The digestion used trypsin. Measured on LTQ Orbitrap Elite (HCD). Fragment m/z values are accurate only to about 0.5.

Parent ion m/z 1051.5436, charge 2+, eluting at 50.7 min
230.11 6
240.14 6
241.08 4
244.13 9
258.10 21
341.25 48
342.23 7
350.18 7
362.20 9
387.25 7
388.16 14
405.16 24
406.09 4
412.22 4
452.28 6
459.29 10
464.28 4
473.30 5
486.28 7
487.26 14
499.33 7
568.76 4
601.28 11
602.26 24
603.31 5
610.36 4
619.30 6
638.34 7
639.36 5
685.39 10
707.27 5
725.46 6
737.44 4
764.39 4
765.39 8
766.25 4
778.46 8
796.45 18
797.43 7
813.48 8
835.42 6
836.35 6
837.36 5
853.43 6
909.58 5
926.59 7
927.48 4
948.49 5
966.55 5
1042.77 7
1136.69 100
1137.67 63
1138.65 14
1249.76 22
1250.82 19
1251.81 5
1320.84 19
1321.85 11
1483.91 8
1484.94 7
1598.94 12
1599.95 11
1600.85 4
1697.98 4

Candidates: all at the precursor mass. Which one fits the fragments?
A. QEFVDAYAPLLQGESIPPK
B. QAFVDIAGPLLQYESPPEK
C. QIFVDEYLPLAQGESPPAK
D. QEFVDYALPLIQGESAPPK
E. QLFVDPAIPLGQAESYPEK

D. b and y ions that find a matching peak: 11 for A, 1 for B, 5 for C, 19 for D and 1 for E.

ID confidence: 99%
Peaks accounted for: 230.11 -> a2 | 240.14 -> b2-H2O | 244.13 -> y2 | 258.10 -> b2 | 341.25 -> y3 | 387.25 -> b3-H2O | 388.16 -> b3-NH3 | 405.16 -> b3 | 406.09 -> b3 13C | 412.22 -> y4 | 486.28 -> b4-H2O | 487.26 -> b4-NH3 | 499.33 -> y5 | 601.28 -> b5-H2O | 602.26 -> b5-NH3 | 603.31 -> b5-NH3 13C | 610.36 -> y6-H2O | 619.30 -> b5 | 685.39 -> y7 | 764.39 -> b6-H2O | 765.39 -> b6-NH3 | 766.25 -> b6-NH3 13C | 796.45 -> y8-NH3 | 797.43 -> y8-NH3 13C | 813.48 -> y8 | 835.42 -> b7-H2O | 853.43 -> b7 | 909.58 -> y9-NH3 | 926.59 -> y9 | 927.48 -> y9 13C | 948.49 -> b8-H2O | 966.55 -> b8 | 1042.77 -> parent-H2O 2+ | 1136.69 -> y11 | 1137.67 -> y11 13C | 1249.76 -> y12 | 1250.82 -> y12 13C | 1320.84 -> y13 | 1321.85 -> y13 13C | 1483.91 -> y14 | 1484.94 -> y14 13C | 1598.94 -> y15 | 1599.95 -> y15 13C | 1697.98 -> y16